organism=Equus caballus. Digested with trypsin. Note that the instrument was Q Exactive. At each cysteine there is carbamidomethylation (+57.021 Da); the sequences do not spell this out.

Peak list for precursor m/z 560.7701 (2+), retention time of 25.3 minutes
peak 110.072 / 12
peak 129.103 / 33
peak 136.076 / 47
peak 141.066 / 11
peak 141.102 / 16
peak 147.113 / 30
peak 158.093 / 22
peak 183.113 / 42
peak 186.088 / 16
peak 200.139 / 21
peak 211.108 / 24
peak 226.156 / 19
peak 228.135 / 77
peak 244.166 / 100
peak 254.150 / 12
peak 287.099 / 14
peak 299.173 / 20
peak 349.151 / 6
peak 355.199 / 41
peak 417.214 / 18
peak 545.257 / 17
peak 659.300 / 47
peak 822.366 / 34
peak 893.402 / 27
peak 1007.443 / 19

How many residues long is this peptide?
10 amino acid residues.

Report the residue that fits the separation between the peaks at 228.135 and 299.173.
A residue mass of 71.037, that of alanine (A), matches the observed gap of 71.038.

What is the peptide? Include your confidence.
{"INAYNGDEPK": "high"}

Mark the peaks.
129.103 -> y1-H2O, 136.076 -> Imm-Y, 147.113 -> y1, 158.093 -> int. NA-CO, 186.088 -> int. NA, 200.139 -> a2, 211.108 -> b2-NH3, 226.156 -> y2-H2O, 228.135 -> b2, 244.166 -> y2, 287.099 -> int. NGD, 299.173 -> b3, 349.151 -> int. NAY, 355.199 -> y3-H2O, 545.257 -> y5, 659.300 -> y6, 822.366 -> y7, 893.402 -> y8, 1007.443 -> y9

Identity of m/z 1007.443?
m/z 1007.443: y9, the last 9 residues (NAYNGDEPK), charge 1+.

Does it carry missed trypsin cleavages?
No missed cleavages.